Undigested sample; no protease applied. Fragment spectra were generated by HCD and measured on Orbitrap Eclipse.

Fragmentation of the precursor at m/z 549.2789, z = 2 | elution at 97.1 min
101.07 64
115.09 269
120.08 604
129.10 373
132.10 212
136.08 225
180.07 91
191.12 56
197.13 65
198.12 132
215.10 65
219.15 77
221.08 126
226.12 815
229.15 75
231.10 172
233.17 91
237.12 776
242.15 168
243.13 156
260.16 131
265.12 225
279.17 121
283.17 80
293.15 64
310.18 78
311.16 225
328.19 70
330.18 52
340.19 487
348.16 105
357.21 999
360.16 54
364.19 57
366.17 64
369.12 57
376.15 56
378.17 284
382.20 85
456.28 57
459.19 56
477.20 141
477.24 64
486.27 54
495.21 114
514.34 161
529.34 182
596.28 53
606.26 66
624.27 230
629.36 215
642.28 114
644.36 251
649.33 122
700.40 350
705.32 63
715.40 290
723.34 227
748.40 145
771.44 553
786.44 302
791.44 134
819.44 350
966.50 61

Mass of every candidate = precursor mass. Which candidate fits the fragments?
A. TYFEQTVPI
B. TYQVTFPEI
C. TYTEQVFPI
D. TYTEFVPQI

The peptide is TYTEFVPQI (D). How many b and y ions match? 3 for A, 2 for B, 5 for C and 8 for D.

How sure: 99%
Assigned peaks:
immonium Q 101.07
immonium F 120.08
y1 132.10
immonium Y 136.08
a2 237.12
y2-H2O 242.15
y2-NH3 243.13
y2 260.16
b2 265.12
y3-NH3 340.19
b3-H2O 348.16
y3 357.21
int. TEF-H2O 360.16
b3 366.17
int. TEF 378.17
y4 456.28
b4-H2O 477.20
int. TEFV 477.24
b4 495.21
b5-H2O 624.27
b5 642.28
b6-H2O 723.34